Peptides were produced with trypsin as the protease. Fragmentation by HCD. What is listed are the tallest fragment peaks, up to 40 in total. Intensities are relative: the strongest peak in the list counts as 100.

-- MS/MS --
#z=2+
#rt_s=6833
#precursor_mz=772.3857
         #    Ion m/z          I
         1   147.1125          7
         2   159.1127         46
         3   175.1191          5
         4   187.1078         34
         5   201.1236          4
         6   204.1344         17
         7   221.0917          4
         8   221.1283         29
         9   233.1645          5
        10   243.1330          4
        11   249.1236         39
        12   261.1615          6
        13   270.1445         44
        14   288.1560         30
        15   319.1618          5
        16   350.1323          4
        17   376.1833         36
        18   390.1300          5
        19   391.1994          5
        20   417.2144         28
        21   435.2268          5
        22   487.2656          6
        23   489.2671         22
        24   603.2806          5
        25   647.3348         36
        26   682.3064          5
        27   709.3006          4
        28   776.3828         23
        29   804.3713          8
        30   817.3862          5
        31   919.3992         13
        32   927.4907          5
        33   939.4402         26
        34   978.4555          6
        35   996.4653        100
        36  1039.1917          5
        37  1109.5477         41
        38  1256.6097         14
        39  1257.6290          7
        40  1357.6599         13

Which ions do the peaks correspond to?
- y1, 147.1125
- a2, 159.1127
- b2, 187.1078
- int VT, 201.1236
- y2, 204.1344
- int GY, 221.0917
- int TF-28, 221.1283
- int FL-28, 233.1645
- int TF, 249.1236
- int FL, 261.1615
- b3-18, 270.1445
- b3, 288.1560
- y3, 319.1618
- int GYE, 350.1323
- y4, 376.1833
- b4-18, 417.2144
- b4, 435.2268
- y5, 489.2671
- y7, 647.3348
- y8, 776.3828
- y9, 939.4402
- y10-18, 978.4555
- y10, 996.4653
- y11, 1109.5477
- y12, 1256.6097
- y13, 1357.6599

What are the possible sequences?
SVTFLGYEGTIGDGK
Assignment confidence: 99%

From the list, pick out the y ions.
y1, y2, y3, y4, y5, y7, y8, y9, y10, y11, y12 and y13.